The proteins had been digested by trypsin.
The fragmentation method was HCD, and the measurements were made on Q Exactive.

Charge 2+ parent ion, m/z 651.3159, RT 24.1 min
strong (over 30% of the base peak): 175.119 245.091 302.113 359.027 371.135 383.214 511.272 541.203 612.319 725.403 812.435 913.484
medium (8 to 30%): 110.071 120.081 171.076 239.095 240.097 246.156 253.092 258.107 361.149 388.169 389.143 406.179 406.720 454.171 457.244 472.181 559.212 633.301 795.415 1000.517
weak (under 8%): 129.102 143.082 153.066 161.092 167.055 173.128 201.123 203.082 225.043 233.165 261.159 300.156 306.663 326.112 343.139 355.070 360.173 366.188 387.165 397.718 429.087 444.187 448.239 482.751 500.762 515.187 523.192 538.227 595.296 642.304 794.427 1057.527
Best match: FN[Ammonia-loss]GSTSLTQHAR [likely, 75%]; else none of these [unlikely, 25%]
Ion assignments:
imm. H	110.071
imm. F	120.081
internal SL-CO	173.128
y_1	175.119
internal SL	201.123
b_2	245.091
y_2	246.156
b_3	302.113
a_4	361.149
y_3-NH3	366.188
b_4-H2O	371.135
y_3	383.214
b_4	389.143
y_7-H2O 2+	397.718
y_7 2+	406.720
y_8-H2O 2+	448.239
y_8 2+	457.244
b_5-H2O	472.181
y_9 2+	500.762
y_4	511.272
b_6-H2O	559.212
y_5-NH3	595.296
y_5	612.319
parent-H2O 2+	642.304
y_6	725.403
y_7-H2O	794.427
y_7-NH3	795.415
y_7	812.435
y_8	913.484
y_9	1000.517
y_10	1057.527